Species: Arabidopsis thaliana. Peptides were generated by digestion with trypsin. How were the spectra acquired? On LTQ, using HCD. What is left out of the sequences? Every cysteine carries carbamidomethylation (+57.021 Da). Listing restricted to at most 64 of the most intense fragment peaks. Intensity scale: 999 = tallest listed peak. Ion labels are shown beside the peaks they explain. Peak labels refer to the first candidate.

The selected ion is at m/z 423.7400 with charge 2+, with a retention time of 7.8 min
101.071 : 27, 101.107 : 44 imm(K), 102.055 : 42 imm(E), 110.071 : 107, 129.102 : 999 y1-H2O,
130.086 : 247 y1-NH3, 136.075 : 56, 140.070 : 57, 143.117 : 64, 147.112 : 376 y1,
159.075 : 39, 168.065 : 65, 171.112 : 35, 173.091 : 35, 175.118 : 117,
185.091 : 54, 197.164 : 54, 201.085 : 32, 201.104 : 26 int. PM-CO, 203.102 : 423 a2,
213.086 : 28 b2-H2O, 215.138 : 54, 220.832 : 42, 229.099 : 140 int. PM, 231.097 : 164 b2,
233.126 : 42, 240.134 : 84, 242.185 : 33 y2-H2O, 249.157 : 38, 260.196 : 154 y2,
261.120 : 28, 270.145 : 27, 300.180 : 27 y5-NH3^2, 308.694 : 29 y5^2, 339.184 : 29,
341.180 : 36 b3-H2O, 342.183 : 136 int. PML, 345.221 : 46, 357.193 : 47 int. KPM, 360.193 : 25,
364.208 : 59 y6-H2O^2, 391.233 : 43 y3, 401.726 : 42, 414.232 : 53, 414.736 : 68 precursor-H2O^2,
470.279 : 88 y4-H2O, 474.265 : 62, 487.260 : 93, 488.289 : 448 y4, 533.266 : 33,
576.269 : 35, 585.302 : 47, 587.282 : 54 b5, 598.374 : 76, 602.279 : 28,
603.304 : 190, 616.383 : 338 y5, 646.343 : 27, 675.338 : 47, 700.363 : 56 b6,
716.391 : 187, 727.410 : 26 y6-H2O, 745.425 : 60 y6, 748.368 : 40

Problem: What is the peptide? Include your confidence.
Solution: TEKPMLK - 0.99

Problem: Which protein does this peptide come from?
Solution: Large ribosomal subunit protein uL2z (RPL8A, P46286), residues 175 to 181 (other genes whose proteins hold it: 1).